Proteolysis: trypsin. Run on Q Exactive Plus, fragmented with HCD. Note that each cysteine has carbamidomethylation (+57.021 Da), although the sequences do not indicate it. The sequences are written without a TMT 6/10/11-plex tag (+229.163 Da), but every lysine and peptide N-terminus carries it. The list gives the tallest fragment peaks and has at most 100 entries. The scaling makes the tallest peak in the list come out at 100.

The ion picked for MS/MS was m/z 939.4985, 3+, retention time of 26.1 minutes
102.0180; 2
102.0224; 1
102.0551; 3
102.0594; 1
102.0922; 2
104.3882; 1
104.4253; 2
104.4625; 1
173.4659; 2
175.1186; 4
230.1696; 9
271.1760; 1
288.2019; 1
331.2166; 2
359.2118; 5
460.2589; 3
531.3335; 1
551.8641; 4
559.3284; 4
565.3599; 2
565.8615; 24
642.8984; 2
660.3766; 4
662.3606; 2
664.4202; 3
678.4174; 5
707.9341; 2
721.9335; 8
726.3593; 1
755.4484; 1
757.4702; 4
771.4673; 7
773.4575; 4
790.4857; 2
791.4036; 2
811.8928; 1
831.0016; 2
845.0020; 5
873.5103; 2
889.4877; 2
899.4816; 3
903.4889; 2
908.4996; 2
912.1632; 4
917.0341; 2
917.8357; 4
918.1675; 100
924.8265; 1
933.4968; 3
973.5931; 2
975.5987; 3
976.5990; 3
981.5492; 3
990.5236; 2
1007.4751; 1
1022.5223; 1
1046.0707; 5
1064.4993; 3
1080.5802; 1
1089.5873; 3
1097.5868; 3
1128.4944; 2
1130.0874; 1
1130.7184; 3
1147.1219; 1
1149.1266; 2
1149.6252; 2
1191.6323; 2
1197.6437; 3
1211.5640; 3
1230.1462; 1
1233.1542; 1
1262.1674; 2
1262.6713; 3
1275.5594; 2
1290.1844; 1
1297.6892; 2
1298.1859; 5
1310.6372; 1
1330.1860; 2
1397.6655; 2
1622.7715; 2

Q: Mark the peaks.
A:
175.1186  y1
288.2019  y2
726.3593  y6
1128.4944  y10
1275.5594  y11
1022.5223  y17(2+)
359.2118  b1
460.2589  b2
559.3284  b3
660.3766  b4
773.4575  b5
1130.7184  b6
565.8615  b6(2+)
642.8984  b8(2+)
678.4174  b9(2+)
721.9335  b10(2+)
771.4673  b11(2+)
845.0020  b12(2+)
873.5103  b13(2+)
917.0341  b14(2+)
981.5492  b15(2+)
1046.0707  b16(2+)
1089.5873  b17(2+)
1191.6323  b19(2+)
271.1760  y2-NH3
662.3606  y6-CH4SO
791.4036  y7-CH4SO
1007.4751  y9-CH4SO
1064.4993  y10-CH4SO
1211.5640  y11-CH4SO
1310.6372  y12-CH4SO
1397.6655  y13-CH4SO
1622.7715  y16-CH4SO
990.5236  y17-CH4SO(2+)
755.4484  b5-H2O
1080.5802  b17-H2O(2+)
331.2166  a1
531.3335  a3
918.1675  prec-CH4SO(3+)
933.4968  prec-H2O(3+)
102.0551  imm. E
230.1696  whole tag

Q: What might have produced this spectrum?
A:
#1 ETVTLKPGASVFGSEESFGM[Oxidation]IR (confidence 0.99)

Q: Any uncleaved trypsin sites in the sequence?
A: None were missed.

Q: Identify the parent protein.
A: Succinyl-CoA:3-ketoacid-coenzyme A transferase (CTHT_0017510, G0S2K1, Chaetomium thermophilum), residues 376 to 397.

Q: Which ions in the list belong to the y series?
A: y1, y2, y6, y10, y11 and y17.